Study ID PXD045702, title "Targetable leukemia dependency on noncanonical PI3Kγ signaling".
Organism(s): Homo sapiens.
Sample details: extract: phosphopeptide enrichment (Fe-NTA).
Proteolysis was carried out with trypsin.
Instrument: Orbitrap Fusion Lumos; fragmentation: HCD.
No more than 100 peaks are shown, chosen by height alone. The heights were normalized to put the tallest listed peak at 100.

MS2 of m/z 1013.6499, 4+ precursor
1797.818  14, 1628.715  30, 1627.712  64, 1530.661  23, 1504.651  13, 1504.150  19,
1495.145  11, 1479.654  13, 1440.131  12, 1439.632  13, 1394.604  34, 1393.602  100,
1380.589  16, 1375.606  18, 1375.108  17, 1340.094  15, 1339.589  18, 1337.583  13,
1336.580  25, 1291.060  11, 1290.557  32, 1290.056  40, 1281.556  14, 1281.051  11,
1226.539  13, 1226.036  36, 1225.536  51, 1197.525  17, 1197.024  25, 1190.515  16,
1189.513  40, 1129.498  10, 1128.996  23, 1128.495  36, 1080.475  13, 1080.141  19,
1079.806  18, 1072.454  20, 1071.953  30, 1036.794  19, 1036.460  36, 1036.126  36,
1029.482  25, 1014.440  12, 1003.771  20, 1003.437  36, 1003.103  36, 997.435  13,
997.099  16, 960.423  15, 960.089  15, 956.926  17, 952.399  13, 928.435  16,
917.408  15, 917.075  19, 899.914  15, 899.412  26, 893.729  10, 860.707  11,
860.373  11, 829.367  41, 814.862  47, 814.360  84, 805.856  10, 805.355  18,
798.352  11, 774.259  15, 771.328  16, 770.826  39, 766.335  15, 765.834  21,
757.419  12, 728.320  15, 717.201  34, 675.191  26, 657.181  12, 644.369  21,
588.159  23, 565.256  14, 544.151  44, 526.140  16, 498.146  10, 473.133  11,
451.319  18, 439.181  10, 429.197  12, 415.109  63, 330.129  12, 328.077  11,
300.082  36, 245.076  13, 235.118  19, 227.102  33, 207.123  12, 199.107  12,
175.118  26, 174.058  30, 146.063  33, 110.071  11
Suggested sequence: [Acetyl]-MDS[Phospho]DDEMVEEAVEGHLDDDGLPHGFC[Carbamidomethyl]TVTYSSTDR
How sure: near certain
Formula: C163H244N43O70PS3; Calculated monoisotopic mass: 4050.5755 Da; Explained intensity: 79%; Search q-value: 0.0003; Observed mass: 4050.570 Da; Stretches of unproven order: D2-E6, G20-L21, S31-D34
Peak assignments: 1393.602 [y12], 814.360 [y14(2+)], 1627.712 [y14], 1225.536 [y22(2+)], 814.862 [y14(2+) iso1], 829.367 [y7], 1189.513 [y10], 1290.056 [y23(2+)], 1128.495 [y20(2+)], 1226.036 [y22(2+) iso1], 1003.103 [y27(3+)], 1036.126 [y28(3+)], 1003.437 [y27(3+) iso1], 1036.460 [y28(3+) iso1], 1394.604 [y12 iso1], 717.201 [b6-H3PO4], 146.063 [a1], 1290.557 [y23(2+) iso1], 174.058 [b1], 1071.953 [y19(2+)], 1628.715 [y14 iso1], 175.118 [y1], 899.412 [y16(2+)], 1336.580 [y11], 1197.024 [y21(2+)], 1029.482 [y9], 1530.661 [y13], 588.159 [b5-H3PO4], 1128.996 [y20(2+) iso1], 765.834 [y13(2+)], 1003.771 [y27(3+) iso2], 1072.454 [y19(2+) iso1], 1080.141 [y29(3+) iso1], 1504.150 [y27(2+)], 917.075 [y25(3+)], 235.118 [PH internal], 1036.794 [y28(3+) iso2], 805.355 [y14-H2O(2+)], 1339.589 [y24(2+)], 1375.606 [y25(2+) iso1], 1079.806 [y29(3+)], 1197.525 [y21(2+) iso1], 956.926 [y17(2+)], 1375.108 [y25(2+)], 928.435 [y8], 1190.515 [y10 iso1], 728.320 [y6], 766.335 [y13(2+) iso1], 1340.094 [y24(2+) iso1], 960.423 [y26(3+) iso1], 899.914 [y16(2+) iso1], 960.089 [y26(3+)], 917.408 [y25(3+) iso1], 565.256 [y5], 1797.818 [y16], 1281.556 [y23-H2O(2+) iso1], 1337.583 [y11 iso1], 1080.475 [y29(3+) iso2], 245.076 [DE internal], 1226.539 [y22(2+) iso2], 1504.651 [y27(2+) iso1], 1439.632 [y26(2+)], 207.123 [PH-CO internal], 330.129 [EEA internal], 1440.131 [y26(2+) iso1], 429.197 [VEEA internal], 473.133 [b4-H3PO4], 860.373 [y23(3+)], 1291.060 [y23(2+) iso2], 1495.145 [y27-H2O(2+)], 860.707 [y23(3+) iso1], 1281.051 [y23-H2O(2+)], 110.071 [Imm-H], 798.352 [y21(3+)], 1129.498 [y20(2+) iso2], 805.856 [y14-H2O(2+) iso1], 439.181 [TYSS internal]